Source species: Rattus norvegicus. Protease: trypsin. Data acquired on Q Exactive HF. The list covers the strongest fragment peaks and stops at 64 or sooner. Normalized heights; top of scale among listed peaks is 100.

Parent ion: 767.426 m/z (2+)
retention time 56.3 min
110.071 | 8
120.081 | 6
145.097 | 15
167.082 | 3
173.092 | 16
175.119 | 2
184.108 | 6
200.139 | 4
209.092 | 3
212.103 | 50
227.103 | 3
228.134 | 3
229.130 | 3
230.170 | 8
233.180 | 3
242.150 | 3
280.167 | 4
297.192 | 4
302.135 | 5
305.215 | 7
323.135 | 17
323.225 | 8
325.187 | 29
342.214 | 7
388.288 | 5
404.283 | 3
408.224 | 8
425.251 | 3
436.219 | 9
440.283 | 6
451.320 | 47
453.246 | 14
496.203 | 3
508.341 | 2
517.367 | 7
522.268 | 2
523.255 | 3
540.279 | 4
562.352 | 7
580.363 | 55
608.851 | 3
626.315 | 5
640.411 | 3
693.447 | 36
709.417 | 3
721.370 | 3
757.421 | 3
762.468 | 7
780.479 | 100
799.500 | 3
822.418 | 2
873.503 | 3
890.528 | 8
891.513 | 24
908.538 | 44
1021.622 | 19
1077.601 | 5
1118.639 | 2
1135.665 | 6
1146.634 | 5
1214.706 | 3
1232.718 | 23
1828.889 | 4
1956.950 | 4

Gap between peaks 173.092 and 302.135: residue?
Delta = 129.043; match: glutamate (E) (residue mass 129.043).

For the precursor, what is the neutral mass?
The neutral mass is 1532.837 Da, from (m/z − 1.00728) × 2.

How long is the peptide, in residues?
Residue count: 11.

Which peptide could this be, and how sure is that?
TAEPNLQSLEK[+304.2071]
P(correct): 99%

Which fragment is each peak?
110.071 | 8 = unknown
120.081 | 6 = unknown
145.097 | 15 = a2
167.082 | 3 = unknown
173.092 | 16 = b2
175.119 | 2 = unknown
184.108 | 6 = internal-PN-28
200.139 | 4 = internal-NL-28
209.092 | 3 = internal-EP-18
212.103 | 50 = internal-PN
227.103 | 3 = internal-EP
228.134 | 3 = internal-NL
229.130 | 3 = unknown
230.170 | 8 = unknown
233.180 | 3 = unknown
242.150 | 3 = internal-LQ
280.167 | 4 = unknown
297.192 | 4 = unknown
302.135 | 5 = b3
305.215 | 7 = tag ion
323.135 | 17 = unknown
323.225 | 8 = unknown
325.187 | 29 = internal-PNL
342.214 | 7 = unknown
388.288 | 5 = unknown
404.283 | 3 = unknown
408.224 | 8 = unknown
425.251 | 3 = unknown
436.219 | 9 = unknown
440.283 | 6 = unknown
451.320 | 47 = y1
453.246 | 14 = internal-PNLQ
496.203 | 3 = b5-17
508.341 | 2 = unknown
517.367 | 7 = unknown
522.268 | 2 = unknown
523.255 | 3 = unknown
540.279 | 4 = internal-PNLQS
562.352 | 7 = y2-18
580.363 | 55 = y2
608.851 | 3 = unknown
626.315 | 5 = b6
640.411 | 3 = unknown
693.447 | 36 = y3
709.417 | 3 = unknown
721.370 | 3 = unknown
757.421 | 3 = unknown
762.468 | 7 = y4-18
780.479 | 100 = y4
799.500 | 3 = unknown
822.418 | 2 = unknown
873.503 | 3 = unknown
890.528 | 8 = y5-18
891.513 | 24 = y5-17
908.538 | 44 = y5
1021.622 | 19 = y6
1077.601 | 5 = unknown
1118.639 | 2 = y7-17
1135.665 | 6 = y7
1146.634 | 5 = unknown
1214.706 | 3 = y8-18
1232.718 | 23 = y8
1828.889 | 4 = unknown
1956.950 | 4 = unknown

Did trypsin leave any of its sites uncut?
It has none.